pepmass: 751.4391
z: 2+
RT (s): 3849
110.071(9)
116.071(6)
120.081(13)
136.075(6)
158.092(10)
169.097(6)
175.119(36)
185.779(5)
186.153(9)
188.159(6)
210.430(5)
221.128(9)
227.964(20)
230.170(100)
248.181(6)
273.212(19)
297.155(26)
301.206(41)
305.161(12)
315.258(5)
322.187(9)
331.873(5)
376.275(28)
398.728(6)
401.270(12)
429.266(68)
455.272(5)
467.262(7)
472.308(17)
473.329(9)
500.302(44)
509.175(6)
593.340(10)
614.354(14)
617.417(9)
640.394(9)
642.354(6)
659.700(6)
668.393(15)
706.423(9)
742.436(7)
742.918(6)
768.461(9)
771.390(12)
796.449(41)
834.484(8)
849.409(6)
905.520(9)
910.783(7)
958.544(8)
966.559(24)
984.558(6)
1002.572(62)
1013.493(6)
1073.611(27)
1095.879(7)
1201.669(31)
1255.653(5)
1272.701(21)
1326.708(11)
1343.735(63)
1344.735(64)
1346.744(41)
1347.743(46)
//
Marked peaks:
y1+: 175.119
y2+: 322.187
y5+: 593.340
y6+: 706.423
y7+: 834.484
y8+: 905.520
y9+: 1002.572
y10+: 1073.611
y11+: 1201.669
b1+: 301.206
b2+: 429.266
b3+: 500.302
b5+: 668.393
b6+: 796.449
b8+: 966.559
y1-NH3+: 158.092
y2-NH3+: 305.161
y9-H2O+: 984.558
a1+: 273.212
a2+: 401.270
a3+: 472.308
a5+: 640.394
a6+: 768.461
prec-H2O++: 742.436
prec-NH3++: 742.918
internal AP: 169.097
internal QAP: 297.155
internal PAQLG: 467.262
imm F: 120.081
intact tag: 230.170
Proposed sequence: [+229.1629]-AQAPAQLGLTFR 99%
Theoretical neutral mass: 1500.8616 Da; Precursor mass error: +1.4 ppm; Share of listed intensity explained: 59%; Bond coverage: 10 of 11; From protein: Elongin-B (EloB, O44226); Position in protein: 70-81

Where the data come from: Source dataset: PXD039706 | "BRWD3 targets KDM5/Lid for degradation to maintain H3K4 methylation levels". In terms of species, the sample is from Drosophila melanogaster. The sample: material: embryos; time: 18-24 h after egg laying; extract: anti-HA immunoprecipitation; mixed conditions: BRWD3-HA IP and Oregon-R control IP, 3 replicates each. The proteins underwent trypsin digestion. Recorded with HCD fragmentation (instrument: Orbitrap Fusion).